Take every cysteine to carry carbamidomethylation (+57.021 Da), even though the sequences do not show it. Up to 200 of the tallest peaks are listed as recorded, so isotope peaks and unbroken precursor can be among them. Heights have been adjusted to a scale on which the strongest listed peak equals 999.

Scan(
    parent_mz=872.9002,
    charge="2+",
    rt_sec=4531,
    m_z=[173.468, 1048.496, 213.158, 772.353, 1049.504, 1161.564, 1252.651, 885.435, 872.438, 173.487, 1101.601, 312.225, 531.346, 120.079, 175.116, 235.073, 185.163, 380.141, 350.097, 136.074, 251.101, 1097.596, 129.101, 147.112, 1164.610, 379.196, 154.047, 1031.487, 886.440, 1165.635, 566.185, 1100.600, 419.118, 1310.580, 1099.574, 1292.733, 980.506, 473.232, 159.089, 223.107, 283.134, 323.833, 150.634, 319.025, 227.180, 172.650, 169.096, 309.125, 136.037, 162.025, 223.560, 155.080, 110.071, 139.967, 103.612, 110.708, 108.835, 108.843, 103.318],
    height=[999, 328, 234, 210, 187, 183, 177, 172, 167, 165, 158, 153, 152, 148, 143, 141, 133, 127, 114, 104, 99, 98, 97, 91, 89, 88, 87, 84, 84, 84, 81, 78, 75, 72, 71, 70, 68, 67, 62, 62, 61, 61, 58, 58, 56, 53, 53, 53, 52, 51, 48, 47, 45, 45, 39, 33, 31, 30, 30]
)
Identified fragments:
120.08 → imm F
129.10 → y1-H2O
136.07 → imm Y
147.11 → y1
235.07 → b2
350.10 → b3
419.12 → b4-H2O
473.23 → y3
566.19 → b5-H2O
772.35 → y6
885.44 → y7
886.44 → y7 13C
1048.50 → y8
1049.50 → y8 13C
Candidate: SM[Oxidation]DSFIYLGQNYYK (prob. 99%)
Modified residues: oxidation on M2; Elemental formula: C80H113N17O25S; Precursor error: +2.5 ppm; Share of listed intensity explained: 28%; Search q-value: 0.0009

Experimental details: Taxon: Labeo rohita. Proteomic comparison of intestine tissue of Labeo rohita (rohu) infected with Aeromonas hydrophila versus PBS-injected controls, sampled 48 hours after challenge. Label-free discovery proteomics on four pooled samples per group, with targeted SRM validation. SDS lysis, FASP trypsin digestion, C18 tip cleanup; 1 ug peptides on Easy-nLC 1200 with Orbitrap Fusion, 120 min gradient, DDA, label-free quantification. Sample conditions: material: intestine tissue; treatment: vehicle (PBS injection); time: 48 hours post infection. Proteins were cut into peptides with trypsin. Fragmentation was carried out by HCD, with Orbitrap Fusion as the instrument.